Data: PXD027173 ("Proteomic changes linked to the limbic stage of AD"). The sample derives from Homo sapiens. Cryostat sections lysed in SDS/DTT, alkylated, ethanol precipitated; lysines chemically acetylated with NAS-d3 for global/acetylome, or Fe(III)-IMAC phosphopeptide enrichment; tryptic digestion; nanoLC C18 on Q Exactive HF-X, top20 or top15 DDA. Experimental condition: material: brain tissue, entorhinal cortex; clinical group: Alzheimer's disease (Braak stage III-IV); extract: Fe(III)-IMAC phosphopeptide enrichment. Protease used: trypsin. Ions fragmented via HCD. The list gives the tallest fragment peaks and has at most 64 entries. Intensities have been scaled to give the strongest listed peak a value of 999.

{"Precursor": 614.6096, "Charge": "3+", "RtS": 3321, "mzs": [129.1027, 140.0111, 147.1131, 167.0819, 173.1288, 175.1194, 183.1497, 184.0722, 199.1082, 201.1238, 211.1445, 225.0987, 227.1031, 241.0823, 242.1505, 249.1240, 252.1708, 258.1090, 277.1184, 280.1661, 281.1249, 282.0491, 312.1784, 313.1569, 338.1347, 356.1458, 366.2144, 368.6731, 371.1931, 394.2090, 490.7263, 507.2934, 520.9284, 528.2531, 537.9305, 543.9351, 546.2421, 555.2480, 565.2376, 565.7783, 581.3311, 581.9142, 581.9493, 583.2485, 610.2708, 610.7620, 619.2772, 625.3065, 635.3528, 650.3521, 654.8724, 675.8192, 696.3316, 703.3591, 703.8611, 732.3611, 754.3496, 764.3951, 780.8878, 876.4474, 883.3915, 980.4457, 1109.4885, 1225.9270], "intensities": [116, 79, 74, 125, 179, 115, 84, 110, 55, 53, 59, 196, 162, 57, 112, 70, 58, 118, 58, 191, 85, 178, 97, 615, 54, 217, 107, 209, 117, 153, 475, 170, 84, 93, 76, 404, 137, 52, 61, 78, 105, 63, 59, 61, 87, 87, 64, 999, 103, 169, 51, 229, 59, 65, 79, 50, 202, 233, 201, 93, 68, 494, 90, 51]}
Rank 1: GGS(+79.97)PIIQEPEEPSEHR, 99%
Mods: phosphorylation on S3; Calculated mass: 1840.7993 Da; Error: +4.2 ppm; Bonds covered: 12 of 15; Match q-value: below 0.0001; Source protein: Ankyrin-2 (ANK2, Q01484); Species: Homo sapiens; Residues the ladder does not order: G1-S3, S13-E14
Interpreted peaks: 175.1194 [y1], 183.1497 [int PI-28], 184.0722 [b3-98], 199.1082 [int EP-28], 211.1445 [int PI], 227.1031 [int EP], 242.1505 [int IQ], 258.1090 [int QE], 281.1249 [b4-98], 282.0491 [b3], 312.1784 [y2], 313.1569 [y5(2+)], 338.1347 [int EPE-18], 356.1458 [int EPE], 368.6731 [y6-18(2+)], 371.1931 [int IQE], 394.2090 [b5-98], 490.7263 [y8(2+)], 507.2934 [b6-98], 520.9284 [y13(3+)], 528.2531 [y4], 546.2421 [y9-18(2+)], 555.2480 [y9(2+)], 581.3311 [int PIIQE], 581.9493 [precursor-98(3+)], 610.2708 [y10-18(2+)], 610.7620 [y10-17(2+)], 619.2772 [y10(2+)], 625.3065 [y5], 635.3528 [b7-98], 675.8192 [y11(2+)], 732.3611 [y12(2+)], 754.3496 [y6], 764.3951 [b8-98], 780.8878 [y13(2+)], 883.3915 [y7], 980.4457 [y8], 1109.4885 [y9]